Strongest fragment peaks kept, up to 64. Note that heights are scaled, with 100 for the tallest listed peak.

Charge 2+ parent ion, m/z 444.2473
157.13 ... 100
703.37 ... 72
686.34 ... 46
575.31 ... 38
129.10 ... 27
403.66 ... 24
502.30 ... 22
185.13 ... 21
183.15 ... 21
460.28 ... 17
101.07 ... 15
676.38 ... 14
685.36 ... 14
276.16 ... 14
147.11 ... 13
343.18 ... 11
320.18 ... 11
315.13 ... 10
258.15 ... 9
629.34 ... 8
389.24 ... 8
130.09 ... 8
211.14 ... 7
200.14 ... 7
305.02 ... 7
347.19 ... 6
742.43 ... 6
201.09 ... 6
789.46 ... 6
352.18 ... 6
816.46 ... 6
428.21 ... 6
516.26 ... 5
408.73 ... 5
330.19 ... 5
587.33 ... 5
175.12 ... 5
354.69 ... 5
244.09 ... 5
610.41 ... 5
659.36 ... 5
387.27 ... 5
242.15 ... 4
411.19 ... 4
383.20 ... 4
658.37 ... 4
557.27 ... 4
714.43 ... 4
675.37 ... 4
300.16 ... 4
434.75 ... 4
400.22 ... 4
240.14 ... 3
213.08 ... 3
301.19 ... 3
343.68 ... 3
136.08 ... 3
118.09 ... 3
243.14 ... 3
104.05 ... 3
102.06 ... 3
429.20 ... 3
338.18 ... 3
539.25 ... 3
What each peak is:
mz,ion
147.11,y1
276.16,y2
389.24,y3
460.28,y4
575.31,y5
703.37,y6
352.18,y6(2+)
816.46,y7
408.73,y7(2+)
185.13,b2
428.21,b4
129.10,y1-H2O
130.09,y1-NH3
258.15,y2-H2O
685.36,y6-H2O
686.34,y6-NH3
343.18,y6-H2O(2+)
411.19,b4-NH3
157.13,a2
400.22,a4
242.15,int. LQ
243.14,int. LE
244.09,int. QD
300.16,int. DAL
315.13,int. QDA
101.07,Q immonium
102.06,E immonium
Proposed sequence: ALQDALEK
Probability: 99%
Close rivals: none close
Mods: none | Chemical formula: C38H66N10O14 | Theoretical neutral mass: 886.4760 Da | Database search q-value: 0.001 | Order taken from the database: none

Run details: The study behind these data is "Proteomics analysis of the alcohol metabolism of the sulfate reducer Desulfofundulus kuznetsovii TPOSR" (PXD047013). organism=Desulfofundulus sp. TPOSR. The sample: strain: TPOSR (DSM 110707); genome: GCF_011393055.1; material: cells; time: mid-exponential phase. Proteolytic enzyme: trypsin. Instrument: Orbitrap Exploris 480 (fragmentation by HCD).